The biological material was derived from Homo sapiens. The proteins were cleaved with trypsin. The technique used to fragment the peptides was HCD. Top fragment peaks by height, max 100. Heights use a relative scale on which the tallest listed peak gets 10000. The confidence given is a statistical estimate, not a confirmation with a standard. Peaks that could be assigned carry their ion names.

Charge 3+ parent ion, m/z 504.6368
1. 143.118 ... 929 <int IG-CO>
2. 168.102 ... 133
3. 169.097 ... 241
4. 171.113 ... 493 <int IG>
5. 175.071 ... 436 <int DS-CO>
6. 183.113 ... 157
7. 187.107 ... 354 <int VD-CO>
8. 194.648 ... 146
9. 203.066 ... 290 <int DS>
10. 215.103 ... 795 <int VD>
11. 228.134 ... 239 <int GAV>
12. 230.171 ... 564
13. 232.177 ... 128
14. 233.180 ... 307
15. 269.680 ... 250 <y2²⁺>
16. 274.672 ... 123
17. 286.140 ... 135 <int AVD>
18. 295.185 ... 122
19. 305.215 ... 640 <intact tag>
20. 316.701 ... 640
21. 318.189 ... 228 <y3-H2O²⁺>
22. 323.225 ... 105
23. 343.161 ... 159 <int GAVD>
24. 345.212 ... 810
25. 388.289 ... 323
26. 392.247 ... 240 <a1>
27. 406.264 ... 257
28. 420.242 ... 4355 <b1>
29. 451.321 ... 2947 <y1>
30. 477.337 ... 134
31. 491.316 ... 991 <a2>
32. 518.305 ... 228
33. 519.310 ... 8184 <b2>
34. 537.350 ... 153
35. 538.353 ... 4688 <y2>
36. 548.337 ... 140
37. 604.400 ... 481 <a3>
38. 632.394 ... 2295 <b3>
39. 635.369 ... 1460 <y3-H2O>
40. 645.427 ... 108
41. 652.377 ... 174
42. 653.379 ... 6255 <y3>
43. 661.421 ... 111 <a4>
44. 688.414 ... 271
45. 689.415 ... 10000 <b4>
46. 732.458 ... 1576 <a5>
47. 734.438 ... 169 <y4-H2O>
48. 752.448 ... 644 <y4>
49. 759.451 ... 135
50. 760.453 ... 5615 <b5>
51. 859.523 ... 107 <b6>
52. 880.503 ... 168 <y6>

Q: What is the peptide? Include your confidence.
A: (tmtpro)-DVIGAVDSK(tmtpro)
Posterior probability: 0.99
Alternatives: nothing close

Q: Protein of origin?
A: A-kinase anchor protein 13 (AKAP13, Q12802), residues 2183 to 2191.

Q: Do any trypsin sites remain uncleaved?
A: None.

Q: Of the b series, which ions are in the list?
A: b1, b2, b3, b4, b5 and b6.